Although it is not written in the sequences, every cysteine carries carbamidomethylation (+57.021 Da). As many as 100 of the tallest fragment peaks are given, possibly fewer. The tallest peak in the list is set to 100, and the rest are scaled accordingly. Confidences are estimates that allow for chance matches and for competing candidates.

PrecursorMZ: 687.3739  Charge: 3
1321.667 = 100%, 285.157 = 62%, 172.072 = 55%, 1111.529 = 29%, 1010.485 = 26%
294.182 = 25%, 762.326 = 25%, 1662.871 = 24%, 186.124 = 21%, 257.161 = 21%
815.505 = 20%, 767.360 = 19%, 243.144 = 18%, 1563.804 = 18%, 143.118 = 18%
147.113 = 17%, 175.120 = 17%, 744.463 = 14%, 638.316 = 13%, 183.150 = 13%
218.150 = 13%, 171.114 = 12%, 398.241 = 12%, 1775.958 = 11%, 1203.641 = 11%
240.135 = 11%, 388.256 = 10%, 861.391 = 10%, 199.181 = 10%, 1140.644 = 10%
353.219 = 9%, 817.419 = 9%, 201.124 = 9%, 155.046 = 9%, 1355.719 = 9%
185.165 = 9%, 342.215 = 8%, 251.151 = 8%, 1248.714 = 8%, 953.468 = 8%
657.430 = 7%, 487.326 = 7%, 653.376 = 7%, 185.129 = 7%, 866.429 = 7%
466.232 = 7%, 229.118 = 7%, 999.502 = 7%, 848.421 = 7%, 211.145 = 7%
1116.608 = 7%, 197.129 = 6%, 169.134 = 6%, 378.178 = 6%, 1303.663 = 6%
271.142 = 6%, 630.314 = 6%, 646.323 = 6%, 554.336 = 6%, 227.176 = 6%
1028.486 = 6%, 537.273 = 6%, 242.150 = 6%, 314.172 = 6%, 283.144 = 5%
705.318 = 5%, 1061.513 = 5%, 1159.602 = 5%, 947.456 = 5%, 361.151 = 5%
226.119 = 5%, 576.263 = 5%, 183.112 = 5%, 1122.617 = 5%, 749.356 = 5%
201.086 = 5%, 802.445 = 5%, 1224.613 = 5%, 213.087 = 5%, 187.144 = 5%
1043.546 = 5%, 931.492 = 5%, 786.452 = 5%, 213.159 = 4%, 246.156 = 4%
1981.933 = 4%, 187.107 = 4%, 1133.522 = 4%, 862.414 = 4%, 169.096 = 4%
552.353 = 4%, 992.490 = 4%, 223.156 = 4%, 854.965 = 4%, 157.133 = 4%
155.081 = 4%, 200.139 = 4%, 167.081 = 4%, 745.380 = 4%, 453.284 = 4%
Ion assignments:
* 147.113 = y1+
* 294.182 = y2+
* 466.232 = y4+
* 537.273 = y5+
* 638.316 = y6+
* 767.360 = y7+
* 866.429 = y8+
* 953.468 = y9+
* 1010.485 = y10+
* 1111.529 = y11+
* 1224.613 = y12+
* 1321.667 = y13+
* 1563.804 = y16+
* 1662.871 = y17+
* 1775.958 = y18+
* 172.072 = b2+
* 285.157 = b3+
* 398.241 = b4+
* 554.336 = b6+
* 848.421 = y8-H2O+
* 1303.663 = y13-H2O+
* 745.380 = y15-NH3++
* 155.046 = b2-NH3+
* 257.161 = a3+
* 169.096 = internal SV-H2O
* 183.150 = internal PI-CO
* 185.165 = internal IV-CO
* 186.124 = internal GK
* 187.107 = internal SV
* 199.181 = internal II-CO
* 201.124 = internal VE-CO
* 211.145 = internal PI
* 213.159 = internal IV
* 227.176 = internal II
* 229.118 = internal VE
* 243.144 = internal GGK
* 342.215 = internal VGGK
Ranking:
* GNIIVGGKPITGSVETAGDFK | 0.99
Mods: none
Chemical formula: C91H150N24O30
Monoisotopic mass: 2059.0950 Da
Error: +2.4 ppm
From protein: Penicillin-binding protein A (pbpA2, A0ABY3YZR8)
Protein's organism: Streptomyces rimosus
Neutral mass: 2059.100 Da
Residues whose order the peaks leave open: G1-N2, G7-K8, G18-D19

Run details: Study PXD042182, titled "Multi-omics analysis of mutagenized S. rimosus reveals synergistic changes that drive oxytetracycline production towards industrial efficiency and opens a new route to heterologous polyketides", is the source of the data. The sample material stems from Streptomyces rimosus subsp. rimosus. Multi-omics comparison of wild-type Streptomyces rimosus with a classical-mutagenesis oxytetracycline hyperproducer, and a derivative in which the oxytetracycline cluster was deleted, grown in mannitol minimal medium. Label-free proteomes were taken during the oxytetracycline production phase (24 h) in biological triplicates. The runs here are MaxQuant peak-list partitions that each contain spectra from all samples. Recorded for this sample: material: cells. Proteins were proteolysed with trypsin. The peptides were measured on Q Exactive HF. Where isotope peaks gave a fragment's charge, it was converted to its singly charged m/z.